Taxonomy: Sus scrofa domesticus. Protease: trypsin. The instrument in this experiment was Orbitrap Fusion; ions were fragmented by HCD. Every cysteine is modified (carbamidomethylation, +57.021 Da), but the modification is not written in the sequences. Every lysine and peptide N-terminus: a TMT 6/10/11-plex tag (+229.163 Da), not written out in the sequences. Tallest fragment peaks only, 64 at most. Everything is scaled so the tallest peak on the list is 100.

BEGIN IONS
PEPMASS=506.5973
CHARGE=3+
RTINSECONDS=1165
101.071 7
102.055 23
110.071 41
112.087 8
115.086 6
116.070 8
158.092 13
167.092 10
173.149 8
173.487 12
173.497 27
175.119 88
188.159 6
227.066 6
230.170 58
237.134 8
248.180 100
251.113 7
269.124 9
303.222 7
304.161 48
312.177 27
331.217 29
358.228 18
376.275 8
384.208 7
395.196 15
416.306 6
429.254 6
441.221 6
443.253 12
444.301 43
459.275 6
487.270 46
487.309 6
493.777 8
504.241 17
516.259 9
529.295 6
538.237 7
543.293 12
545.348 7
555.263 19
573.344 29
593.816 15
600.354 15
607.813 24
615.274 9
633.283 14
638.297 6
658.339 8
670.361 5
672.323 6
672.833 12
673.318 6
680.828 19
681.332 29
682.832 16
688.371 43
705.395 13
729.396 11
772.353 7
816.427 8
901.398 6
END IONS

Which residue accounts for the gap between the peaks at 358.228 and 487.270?
Here the gap is 129.042, a match for glutamate (E) with its residue mass of 129.043.

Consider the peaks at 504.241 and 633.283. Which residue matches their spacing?
For a gap of 129.042, the match is glutamate (E), with residue mass 129.043.

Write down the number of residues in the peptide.
10 amino acid residues.

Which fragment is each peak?
* 175.119 = y1
* 230.170 = tag ion
* 304.161 = y2
* 487.270 = b2
* 607.813 = b8++
* 102.055 = imm E
* 358.228 = b1
* 504.241 = y4
* 395.196 = y6++
* 600.354 = b3
* 633.283 = y5
* 158.092 = y1-NH3
* 543.293 = b7++
* 443.253 = b5++
* 729.396 = b4
* 516.259 = y8++
* 615.274 = y5-H2O
* 112.087 = imm R-NH3
* 101.071 = imm Q
* 772.353 = y6-NH3
* 901.398 = y7-NH3
* 459.275 = a2

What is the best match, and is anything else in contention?
QELEREAEER, probability 0.99
Looks chimeric with: TLEDQM(+15.99)NEHR, charge 3, m/z 506.58; its peaks: y2 312.177, y3 441.221, b2 444.301, y4 555.263, b3 573.344, b4 688.371, b5 816.427